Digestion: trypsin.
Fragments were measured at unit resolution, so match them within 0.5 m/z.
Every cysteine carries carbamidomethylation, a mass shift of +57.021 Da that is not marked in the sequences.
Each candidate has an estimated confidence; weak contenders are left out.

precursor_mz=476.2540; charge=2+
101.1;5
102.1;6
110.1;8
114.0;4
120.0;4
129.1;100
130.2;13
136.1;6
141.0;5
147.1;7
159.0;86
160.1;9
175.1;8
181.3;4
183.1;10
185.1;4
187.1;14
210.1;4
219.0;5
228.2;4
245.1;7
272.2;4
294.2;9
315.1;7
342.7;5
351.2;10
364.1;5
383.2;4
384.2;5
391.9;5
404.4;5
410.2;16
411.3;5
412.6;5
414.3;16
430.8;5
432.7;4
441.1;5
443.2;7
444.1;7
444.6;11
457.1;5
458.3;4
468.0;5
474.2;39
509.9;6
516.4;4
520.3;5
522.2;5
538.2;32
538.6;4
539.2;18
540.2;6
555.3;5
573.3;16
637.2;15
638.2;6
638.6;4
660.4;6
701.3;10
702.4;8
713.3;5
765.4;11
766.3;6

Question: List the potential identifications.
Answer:
1. SVKVPM[Oxidation]M[Oxidation]K | 0.99

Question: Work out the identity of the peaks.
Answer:
y1: 147.1
y2: 294.2
y4: 538.2
y5: 637.2
y6: 765.4
b2: 187.1
b4: 414.3
y1-H2O: 129.1
y4-H2O: 520.3
a2: 159.0
y5 13C: 638.2
y6 13C: 766.3

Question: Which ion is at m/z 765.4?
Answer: Peak m/z 765.4 -> y6: the last 6 residues (KVPMMK), charge 1+.